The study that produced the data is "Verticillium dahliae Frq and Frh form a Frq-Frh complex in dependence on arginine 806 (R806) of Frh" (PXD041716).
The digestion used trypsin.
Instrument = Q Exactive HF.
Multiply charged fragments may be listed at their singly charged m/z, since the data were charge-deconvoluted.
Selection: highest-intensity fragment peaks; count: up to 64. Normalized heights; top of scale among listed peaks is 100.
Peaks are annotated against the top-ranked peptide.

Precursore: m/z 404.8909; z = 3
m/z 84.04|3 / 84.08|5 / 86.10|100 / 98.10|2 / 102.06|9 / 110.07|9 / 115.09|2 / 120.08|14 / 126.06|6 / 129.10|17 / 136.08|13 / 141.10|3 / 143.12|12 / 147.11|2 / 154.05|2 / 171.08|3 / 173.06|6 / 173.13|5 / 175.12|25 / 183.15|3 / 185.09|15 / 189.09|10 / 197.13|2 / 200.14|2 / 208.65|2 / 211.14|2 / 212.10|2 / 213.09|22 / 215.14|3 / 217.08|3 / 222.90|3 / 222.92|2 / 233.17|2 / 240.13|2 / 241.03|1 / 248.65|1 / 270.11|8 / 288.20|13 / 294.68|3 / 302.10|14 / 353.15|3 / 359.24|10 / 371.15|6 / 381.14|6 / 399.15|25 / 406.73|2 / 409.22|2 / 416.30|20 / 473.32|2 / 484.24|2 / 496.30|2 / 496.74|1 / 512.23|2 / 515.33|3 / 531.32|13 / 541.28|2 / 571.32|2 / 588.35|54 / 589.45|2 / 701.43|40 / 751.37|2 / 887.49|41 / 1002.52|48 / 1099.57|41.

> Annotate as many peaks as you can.
86.10 -> immonium L/I, 588.35 -> y_5, 1002.52 -> y_9, 887.49 -> y_8, 1099.57 -> y_10, 701.43 -> y_6, 399.15 -> int(PDGE), 175.12 -> y_1, 213.09 -> int(PD), 416.30 -> y_3, 185.09 -> int(PD-CO), 302.10 -> int(DGE), 288.20 -> y_2, 102.06 -> immonium E, 270.11 -> int(PDG), 173.06 -> int(DG), 84.08 -> immonium K-NH3, 183.15 -> a_2, 294.68 -> y_5²⁺, 84.04 -> immonium E-H2O, 200.14 -> y_3-NH3²⁺, 484.24 -> a_5, 406.73 -> y_7-H2O²⁺, 512.23 -> b_5, 571.32 -> y_5-NH3, 208.65 -> y_3²⁺, 211.14 -> b_2

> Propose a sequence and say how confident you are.
1. IPDGEIGDKIR - confident, 99%

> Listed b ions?
b2 and b5.

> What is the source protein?
Eukaryotic translation initiation factor 5A (BJF96_g2494, A0A2J8CAU8), residues 119 to 129.